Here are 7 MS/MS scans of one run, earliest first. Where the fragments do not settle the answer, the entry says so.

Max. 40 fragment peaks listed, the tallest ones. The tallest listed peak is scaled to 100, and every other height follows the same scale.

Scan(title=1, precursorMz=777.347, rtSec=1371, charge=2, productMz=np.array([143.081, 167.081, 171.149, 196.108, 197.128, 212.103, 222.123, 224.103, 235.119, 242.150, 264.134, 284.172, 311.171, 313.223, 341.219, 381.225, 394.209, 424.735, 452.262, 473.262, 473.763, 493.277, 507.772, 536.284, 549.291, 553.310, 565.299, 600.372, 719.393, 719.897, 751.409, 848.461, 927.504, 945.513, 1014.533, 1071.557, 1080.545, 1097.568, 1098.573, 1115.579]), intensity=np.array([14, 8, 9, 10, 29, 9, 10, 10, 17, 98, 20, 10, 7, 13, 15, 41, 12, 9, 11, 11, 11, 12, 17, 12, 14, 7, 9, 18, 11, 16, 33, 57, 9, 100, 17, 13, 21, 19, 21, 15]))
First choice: GATADDSGGGS(ph)PVLAAK
Estimated probability: 35%
Other candidates: GATADDS(ph)GGGSPVLAAK (prob. 20%); anything else (prob. 45%)
The fragments leave the site open.
Peaks accounted for, taking the likeliest candidate:
b3-H2O: 212.103

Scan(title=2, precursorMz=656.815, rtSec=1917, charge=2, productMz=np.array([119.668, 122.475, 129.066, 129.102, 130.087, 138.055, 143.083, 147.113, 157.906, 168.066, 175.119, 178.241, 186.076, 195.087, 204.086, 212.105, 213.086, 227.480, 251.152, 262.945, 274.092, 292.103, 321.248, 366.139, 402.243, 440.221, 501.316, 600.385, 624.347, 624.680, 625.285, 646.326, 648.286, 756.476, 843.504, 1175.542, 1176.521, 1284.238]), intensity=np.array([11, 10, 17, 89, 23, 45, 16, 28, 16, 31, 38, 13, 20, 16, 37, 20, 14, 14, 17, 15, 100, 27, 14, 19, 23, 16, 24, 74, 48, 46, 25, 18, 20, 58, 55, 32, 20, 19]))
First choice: GAS(ph)SSSGVVVQVR
Estimated probability: 40%
Other candidates: GASSS(ph)SGVVVQVR (prob. 30%); GASS(ph)SSGVVVQVR (prob. 25%)
The fragments leave the site open.
Protein: Protein stum homolog (Stum, Q0VBF8)
Peaks accounted for, taking the likeliest candidate:
b2: 129.066
y1: 175.119
y3: 402.243
y4: 501.316
y5: 600.385
y7: 756.476
y8: 843.504

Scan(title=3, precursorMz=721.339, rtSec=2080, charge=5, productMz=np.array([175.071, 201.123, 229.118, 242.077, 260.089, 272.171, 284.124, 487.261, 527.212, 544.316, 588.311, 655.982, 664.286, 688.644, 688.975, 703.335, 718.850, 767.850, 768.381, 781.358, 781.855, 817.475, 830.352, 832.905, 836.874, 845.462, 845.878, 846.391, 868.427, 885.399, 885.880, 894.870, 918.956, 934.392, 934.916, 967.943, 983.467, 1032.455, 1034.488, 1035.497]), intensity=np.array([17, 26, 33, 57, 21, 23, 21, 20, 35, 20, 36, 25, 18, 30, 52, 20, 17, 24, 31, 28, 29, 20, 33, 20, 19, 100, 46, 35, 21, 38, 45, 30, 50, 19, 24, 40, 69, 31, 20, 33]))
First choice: ASAPRPPPAPADGADPAPVEESEARPDGEGS(ph)PSKGR
Estimated probability: 55%
Other candidates: anything else (prob. 45%)
Peaks accounted for:
internal PAD: 284.124
internal PADGAD: 527.212
y5: 544.316
y19+++: 688.644
y19+++ isotope: 688.975
b9: 845.462
b19++: 868.427
y17-H3PO4++: 885.399
y17++: 934.392
y19-H3PO4++: 983.467
y19++: 1032.455

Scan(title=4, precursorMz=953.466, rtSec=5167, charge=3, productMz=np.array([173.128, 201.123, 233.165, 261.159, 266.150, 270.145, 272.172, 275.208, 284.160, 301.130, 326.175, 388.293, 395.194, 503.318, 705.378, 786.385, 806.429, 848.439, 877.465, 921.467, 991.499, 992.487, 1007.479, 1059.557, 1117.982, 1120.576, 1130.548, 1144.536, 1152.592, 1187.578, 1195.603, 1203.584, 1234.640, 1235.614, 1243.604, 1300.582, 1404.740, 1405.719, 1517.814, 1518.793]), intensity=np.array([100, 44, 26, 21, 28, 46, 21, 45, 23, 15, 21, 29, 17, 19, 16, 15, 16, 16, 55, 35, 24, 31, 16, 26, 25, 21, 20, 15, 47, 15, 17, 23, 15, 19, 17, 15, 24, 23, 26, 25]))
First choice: SLS(ph)TSGESLYHVLGLDKNATSDDIKK
Estimated probability: 40%
Other candidates: SLSTSGES(ph)LYHVLGLDKNATSDDIKK (prob. 25%); SLSTS(ph)GESLYHVLGLDKNATSDDIKK (prob. 15%); SLST(ph)SGESLYHVLGLDKNATSDDIKK (prob. 10%)
The fragments leave the site open.
Protein: DnaJ homolog subfamily C member 5 (Dnajc5, P60904)
Peaks accounted for, taking the likeliest candidate:
a2: 173.128
b2: 201.123
b3-H3PO4: 270.145
y2: 275.208
internal YH: 301.130
y3: 388.293
y4: 503.318
y6: 705.378
y7: 806.429
y8: 877.465
y9: 991.499
b10-H3PO4: 1007.479
b11-H3PO4: 1144.536
y22++: 1195.603
y11: 1234.640
b12-H3PO4: 1243.604
y13: 1404.740
y14: 1517.814

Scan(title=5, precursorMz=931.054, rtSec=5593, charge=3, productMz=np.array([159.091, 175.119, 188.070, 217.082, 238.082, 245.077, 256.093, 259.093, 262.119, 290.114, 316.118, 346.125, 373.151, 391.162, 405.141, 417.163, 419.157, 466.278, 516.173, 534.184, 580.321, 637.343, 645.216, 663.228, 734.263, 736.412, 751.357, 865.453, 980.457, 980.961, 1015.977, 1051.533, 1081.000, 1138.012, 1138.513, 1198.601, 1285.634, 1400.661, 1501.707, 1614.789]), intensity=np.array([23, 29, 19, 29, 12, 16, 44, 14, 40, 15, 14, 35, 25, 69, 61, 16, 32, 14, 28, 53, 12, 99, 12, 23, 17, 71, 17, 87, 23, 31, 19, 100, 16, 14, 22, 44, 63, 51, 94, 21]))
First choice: (ac)-SGS(ph)YDEASEEITDSFWEVGNYKR
Estimated probability: 75%
Other candidates: (ac)-S(ph)GSYDEASEEITDSFWEVGNYKR (prob. 20%)
The fragments leave the site open.
Protein: Protein kinase C and casein kinase substrate in neurons protein 1 (Pacsin1, Q61644)
Peaks accounted for, taking the likeliest candidate:
imm(W): 159.091
y1: 175.119
internal SE: 217.082
internal DE: 245.077
b3-H3PO4: 256.093
internal EE: 259.093
internal SEE: 346.125
internal EASE: 417.163
b4-H3PO4: 419.157
y3: 466.278
b5-H3PO4: 534.184
y4: 580.321
y5: 637.343
b6-H3PO4: 663.228
b7-H3PO4: 734.263
y6: 736.412
y12++: 751.357
y7: 865.453
y16++: 980.457
y16++ isotope: 980.961
y17++: 1015.977
y8: 1051.533
y19++: 1138.012
y19++ isotope: 1138.513
y9: 1198.601
y10: 1285.634
y11: 1400.661
y12: 1501.707
y13: 1614.789

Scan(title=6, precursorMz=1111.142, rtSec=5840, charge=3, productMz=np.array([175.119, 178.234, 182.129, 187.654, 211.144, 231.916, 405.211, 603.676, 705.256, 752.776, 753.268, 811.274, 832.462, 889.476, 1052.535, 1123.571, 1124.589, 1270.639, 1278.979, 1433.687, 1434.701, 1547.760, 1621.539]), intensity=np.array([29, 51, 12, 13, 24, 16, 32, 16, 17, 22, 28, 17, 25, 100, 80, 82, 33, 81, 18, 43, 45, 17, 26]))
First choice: (ac)-ASS(ph)DC(cam)EGHAGQEGETFLYFAYGSNLLTER
Estimated probability: 40%
Other candidates: (ac)-AS(ph)SDC(cam)EGHAGQEGETFLYFAYGSNLLTER (prob. 35%); (ac)-ASSDC(cam)EGHAGQEGET(ph)FLYFAYGSNLLTER (prob. 15%)
The fragments leave the site open.
Protein: Gamma-glutamylcyclotransferase (Ggct, Q9D7X8)
Peaks accounted for, taking the likeliest candidate:
y1: 175.119
y3: 405.211
b15-NH3++: 811.274
y7: 832.462
y8: 889.476
y9: 1052.535
y10: 1123.571
y11: 1270.639
y12: 1433.687
y12 isotope: 1434.701
b15-NH3: 1621.539

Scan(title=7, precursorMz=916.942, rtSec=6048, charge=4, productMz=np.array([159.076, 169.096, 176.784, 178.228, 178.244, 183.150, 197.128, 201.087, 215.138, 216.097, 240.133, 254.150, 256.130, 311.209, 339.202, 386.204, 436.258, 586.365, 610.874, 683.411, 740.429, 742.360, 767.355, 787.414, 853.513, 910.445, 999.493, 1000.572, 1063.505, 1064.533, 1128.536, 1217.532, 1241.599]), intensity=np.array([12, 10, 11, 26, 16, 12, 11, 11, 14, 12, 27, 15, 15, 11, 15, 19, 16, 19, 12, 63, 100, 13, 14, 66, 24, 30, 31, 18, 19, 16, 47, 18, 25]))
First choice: ASLNPFDEDDLSS(ph)PTEGAISPAAVEAFLGPPAAVTK
Estimated probability: 25%
Other candidates: ASLNPFDEDDLSSPTEGAIS(ph)PAAVEAFLGPPAAVTK (prob. 25%); anything else (prob. 50%)
The fragments leave the site open.
Peaks accounted for, taking the likeliest candidate:
b2: 159.076
internal PAA: 240.133
b3-H2O: 254.150
internal SPA: 256.130
internal PAAV: 339.202
b4: 386.204
internal PPAAV: 436.258
y6: 586.365
y7: 683.411
y8: 740.429
y9: 853.513
y10: 1000.572
b11: 1217.532

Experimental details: Organism: Mus musculus. Conditions of this sample: strain: C57; material: sensorimotor cortex homogenate; treatment: alpha-synuclein preformed fibrils; time: 3 months post-injection; extract: phosphopeptide enrichment (PolyMAC). For digestion, trypsin was used. The mass spectrometer used was Orbitrap Fusion Lumos, with HCD as the fragmentation method.